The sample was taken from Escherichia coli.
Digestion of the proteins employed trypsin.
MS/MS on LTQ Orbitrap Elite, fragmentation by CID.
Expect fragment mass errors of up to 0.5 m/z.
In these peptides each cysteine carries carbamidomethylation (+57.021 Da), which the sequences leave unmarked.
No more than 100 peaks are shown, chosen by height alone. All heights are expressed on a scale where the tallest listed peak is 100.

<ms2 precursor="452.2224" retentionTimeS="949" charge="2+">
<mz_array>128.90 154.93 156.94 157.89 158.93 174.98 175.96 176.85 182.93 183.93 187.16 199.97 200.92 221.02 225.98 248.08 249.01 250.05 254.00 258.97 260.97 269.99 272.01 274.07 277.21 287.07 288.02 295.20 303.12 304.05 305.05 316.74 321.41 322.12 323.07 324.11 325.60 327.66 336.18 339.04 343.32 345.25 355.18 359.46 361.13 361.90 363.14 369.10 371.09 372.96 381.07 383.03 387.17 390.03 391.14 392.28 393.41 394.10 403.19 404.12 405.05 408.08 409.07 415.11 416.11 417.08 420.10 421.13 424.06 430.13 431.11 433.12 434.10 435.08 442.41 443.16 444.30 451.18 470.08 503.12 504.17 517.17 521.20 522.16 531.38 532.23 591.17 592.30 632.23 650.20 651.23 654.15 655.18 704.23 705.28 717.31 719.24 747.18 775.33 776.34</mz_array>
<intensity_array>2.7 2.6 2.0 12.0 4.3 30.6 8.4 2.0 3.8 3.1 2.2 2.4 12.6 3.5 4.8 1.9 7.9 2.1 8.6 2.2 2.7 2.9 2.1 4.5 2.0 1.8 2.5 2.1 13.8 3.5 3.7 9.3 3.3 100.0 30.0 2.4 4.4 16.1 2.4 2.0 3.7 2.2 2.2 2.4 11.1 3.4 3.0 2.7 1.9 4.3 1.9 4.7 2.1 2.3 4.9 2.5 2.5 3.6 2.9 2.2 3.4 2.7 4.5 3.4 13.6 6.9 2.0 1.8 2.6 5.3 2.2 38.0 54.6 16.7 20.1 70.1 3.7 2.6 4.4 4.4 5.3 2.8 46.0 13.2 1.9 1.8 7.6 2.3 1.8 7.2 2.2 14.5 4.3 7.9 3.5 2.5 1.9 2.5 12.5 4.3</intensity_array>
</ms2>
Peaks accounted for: 154.93: a2+, 174.98: y1+, 182.93: b2+, 225.98: a3+, 254.00: b3+, 303.12: y2+, 316.74: y5-H2O++, 361.13: y6++, 383.03: b4+, 416.11: y3-H2O+, 434.10: y3+, 435.08: y3+ isotope, 443.16: prec-H2O++, 470.08: b5+, 504.17: y4-NH3+, 521.20: y4+, 522.16: y4+ isotope, 632.23: y5-H2O+, 650.20: y5+, 651.23: y5+ isotope, 704.23: y6-NH3+, 705.28: y6-NH3+ isotope, 775.33: y7-NH3+, 776.34: y7-NH3+ isotope
Suggested sequence: [-17.0265]-QAAESMKR
Match confidence: 0.98
Mods: cyclisation to pyroglutamate on the N-terminus; Chemical formula: C36H62N12O13S; Calculated monoisotopic mass: 902.4280 Da; Precursor mass error: +2.5 ppm; Bond coverage: 6 of 7; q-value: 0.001; Stretches of unproven order: Q1-A2